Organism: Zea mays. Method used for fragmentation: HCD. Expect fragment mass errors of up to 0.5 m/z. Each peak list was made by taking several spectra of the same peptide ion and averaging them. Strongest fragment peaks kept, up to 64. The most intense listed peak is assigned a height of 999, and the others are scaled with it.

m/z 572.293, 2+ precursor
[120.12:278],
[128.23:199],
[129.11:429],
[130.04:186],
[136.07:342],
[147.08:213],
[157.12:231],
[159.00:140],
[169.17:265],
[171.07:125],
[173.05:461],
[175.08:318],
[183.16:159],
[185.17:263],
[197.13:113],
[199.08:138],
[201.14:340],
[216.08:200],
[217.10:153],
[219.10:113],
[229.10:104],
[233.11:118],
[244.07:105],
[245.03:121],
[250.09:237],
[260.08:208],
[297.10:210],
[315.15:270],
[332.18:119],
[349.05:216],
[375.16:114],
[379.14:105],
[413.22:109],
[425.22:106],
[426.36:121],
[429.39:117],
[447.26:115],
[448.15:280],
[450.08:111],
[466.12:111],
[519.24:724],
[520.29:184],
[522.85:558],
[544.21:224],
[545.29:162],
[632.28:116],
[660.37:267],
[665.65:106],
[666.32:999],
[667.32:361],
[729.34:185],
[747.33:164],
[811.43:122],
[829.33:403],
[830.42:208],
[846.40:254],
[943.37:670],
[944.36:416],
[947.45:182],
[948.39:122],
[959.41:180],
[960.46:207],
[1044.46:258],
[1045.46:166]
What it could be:
  VTNYFAVSSR (confidence 99%)
Mods: none | Calculated monoisotopic mass: 1142.5720 Da | Intensity explained: 56% | Residues the ladder does not order: none
Fragment matches:
120.12 immonium F
136.07 immonium Y
157.12 y1-H2O
173.05 a2
175.08 y1
183.16 b2-H2O
201.14 b2
244.07 y2-H2O
260.08 y5^2
297.10 b3-H2O
315.15 b3
349.05 y3
448.15 y4
519.24 y5
520.29 y5 isotope
522.85 y9^2
666.32 y6
667.32 y6 isotope
829.33 y7
830.42 y7 isotope
943.37 y8
944.36 y8 isotope
1044.46 y9
1045.46 y9 isotope